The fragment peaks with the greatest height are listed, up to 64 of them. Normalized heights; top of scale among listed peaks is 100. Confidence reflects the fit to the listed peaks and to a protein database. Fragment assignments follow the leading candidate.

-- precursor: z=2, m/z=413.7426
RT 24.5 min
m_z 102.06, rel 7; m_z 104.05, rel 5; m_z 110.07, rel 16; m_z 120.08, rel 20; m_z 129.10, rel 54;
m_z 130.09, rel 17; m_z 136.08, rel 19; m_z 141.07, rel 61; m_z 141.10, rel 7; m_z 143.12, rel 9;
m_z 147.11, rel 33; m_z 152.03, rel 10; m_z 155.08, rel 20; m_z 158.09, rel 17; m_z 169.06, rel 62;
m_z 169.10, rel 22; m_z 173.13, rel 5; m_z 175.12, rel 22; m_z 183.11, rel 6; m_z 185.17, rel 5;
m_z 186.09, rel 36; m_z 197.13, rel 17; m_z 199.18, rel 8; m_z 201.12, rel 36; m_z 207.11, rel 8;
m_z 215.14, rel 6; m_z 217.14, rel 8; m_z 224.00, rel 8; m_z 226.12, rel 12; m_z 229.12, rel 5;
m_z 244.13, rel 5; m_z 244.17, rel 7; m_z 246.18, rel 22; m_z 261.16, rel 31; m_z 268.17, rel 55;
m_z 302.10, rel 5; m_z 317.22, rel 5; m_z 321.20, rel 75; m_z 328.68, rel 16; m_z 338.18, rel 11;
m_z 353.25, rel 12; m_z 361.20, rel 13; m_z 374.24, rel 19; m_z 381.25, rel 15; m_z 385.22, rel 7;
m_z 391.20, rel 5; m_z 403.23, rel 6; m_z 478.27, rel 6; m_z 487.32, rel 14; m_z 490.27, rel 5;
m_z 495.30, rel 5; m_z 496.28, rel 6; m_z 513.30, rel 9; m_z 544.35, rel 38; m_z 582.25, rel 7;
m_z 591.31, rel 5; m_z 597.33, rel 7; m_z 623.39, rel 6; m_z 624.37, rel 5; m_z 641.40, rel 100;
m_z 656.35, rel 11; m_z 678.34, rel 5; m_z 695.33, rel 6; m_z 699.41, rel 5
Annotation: 147.11 -> y1 +K | 261.16 -> y2 +N | 374.24 -> y3 +L | 487.32 -> y4 +L | 244.17 -> y4 2+ | 544.35 -> y5 +G | 641.40 -> y6 +P | 321.20 -> y6 2+ | 186.09 -> b2 +AN | 129.10 -> y1-H2O | 130.09 -> y1-NH3 | 244.13 -> y2-NH3 | 624.37 -> y6-NH3 | 169.06 -> b2-NH3 | 158.09 -> a2 | 155.08 -> int(PG) | 268.17 -> int(PGL) | 381.25 -> int(PGLL) | 495.30 -> int(PGLLN)
Peptide call: ANPGLLNK
P(correct): 0.99
PTMs: none
Formula: C36H63N11O11
Calculated monoisotopic mass: 825.4709 Da
Bonds covered: 6 of 7
Protein: Glutamyl-tRNA(Gln) amidotransferase subunit B, chloroplastic/mitochondrial (GATB, Q9FV81)
Position in protein: 533-540
Neutral mass: 825.471 Da
Order not fixed by the main ion series: A1-N2

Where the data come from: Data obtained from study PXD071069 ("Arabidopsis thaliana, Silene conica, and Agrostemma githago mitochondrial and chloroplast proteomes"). Conditions of this sample: organism: Arabidopsis thaliana; strain: Col-0; material: purified chloroplasts from rosette leaves; time: about 9 weeks after sowing; medium: potting mix, short day (10 h light); extract: PreOmics iST lysis, S-trap tryptic digest. Protease used: trypsin. MS instrument: Q Exactive HF | fragmentation: HCD.